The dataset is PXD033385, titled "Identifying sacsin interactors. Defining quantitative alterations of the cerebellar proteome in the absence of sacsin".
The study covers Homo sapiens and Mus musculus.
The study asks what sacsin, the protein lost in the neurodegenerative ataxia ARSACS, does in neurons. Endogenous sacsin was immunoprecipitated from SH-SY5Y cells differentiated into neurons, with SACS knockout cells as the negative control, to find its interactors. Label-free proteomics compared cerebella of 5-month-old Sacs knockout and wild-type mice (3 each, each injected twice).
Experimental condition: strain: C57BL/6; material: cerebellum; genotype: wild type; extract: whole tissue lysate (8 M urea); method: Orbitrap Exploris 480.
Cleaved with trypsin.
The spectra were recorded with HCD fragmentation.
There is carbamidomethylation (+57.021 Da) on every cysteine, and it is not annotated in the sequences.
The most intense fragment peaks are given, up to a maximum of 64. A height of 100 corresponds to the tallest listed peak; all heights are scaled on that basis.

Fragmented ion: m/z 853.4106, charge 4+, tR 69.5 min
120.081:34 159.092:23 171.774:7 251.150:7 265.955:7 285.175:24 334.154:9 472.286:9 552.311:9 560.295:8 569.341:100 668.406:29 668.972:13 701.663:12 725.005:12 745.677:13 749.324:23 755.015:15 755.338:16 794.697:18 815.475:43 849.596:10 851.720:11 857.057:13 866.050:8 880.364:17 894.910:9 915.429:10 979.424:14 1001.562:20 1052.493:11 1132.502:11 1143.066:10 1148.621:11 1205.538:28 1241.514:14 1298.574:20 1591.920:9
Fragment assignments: 120.081: imm. F, 159.092: imm. W, 285.175: y5 2+, 334.154: internal-FW, 472.286: y4, 552.311: y5-NH3, 569.341: y5, 668.406: y6, 701.663: b18 3+, 749.324: b6, 755.015: b19 3+, 815.475: y7, 866.050: b21 3+, 880.364: b7, 894.910: b15 2+, 979.424: b8, 1001.562: y8, 1143.066: y19 2+, 1148.621: y9, 1205.538: b20 2+, 1241.514: b10, 1298.574: b21 2+
First choice: NREGYEMVFDGKPQHTNVCFWFVPPSLR [90%]
PTMs: only the fixed ones
Precursor error: +0.2 ppm
Matched intensity: 73%
Bond coverage: 13 of 27
From protein: Glutamate decarboxylase 2 (Gad2, P48320)
Residues: 487-514
Observed mass: 3409.613 Da